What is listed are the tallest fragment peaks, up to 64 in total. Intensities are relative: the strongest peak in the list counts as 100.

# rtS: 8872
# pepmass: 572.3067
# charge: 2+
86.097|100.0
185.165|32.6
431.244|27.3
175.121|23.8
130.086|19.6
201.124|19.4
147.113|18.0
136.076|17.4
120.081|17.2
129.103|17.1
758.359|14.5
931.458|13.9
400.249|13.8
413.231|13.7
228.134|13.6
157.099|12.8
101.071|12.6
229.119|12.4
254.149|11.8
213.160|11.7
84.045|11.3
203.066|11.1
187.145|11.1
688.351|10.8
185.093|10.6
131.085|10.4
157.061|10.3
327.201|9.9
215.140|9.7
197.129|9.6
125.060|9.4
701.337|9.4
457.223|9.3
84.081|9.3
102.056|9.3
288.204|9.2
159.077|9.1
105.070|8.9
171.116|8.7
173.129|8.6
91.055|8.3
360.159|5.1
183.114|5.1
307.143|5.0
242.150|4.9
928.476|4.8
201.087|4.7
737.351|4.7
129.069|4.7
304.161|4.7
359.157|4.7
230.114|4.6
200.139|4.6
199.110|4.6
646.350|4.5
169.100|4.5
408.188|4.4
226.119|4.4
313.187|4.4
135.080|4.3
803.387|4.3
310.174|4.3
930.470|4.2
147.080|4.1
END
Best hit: LVQQLEEER
Posterior probability: 70%
Close rivals: n/a
Peak labels: 86.097: imm(L/I); 185.165: a2; 175.121: y1; 931.458: y7; 101.071: imm(Q); 213.160: b2; 84.045: imm(E-H2O); 457.223: y7-H2O++; 102.056: imm(E); 304.161: y2; 803.387: y6

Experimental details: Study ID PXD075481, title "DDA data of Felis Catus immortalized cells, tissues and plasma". This one is from Felis catus. Recorded for this sample: material: brain tissue; health: healthy. Enzyme: trypsin. MS2 spectra: HCD, acquired on Q Exactive HF.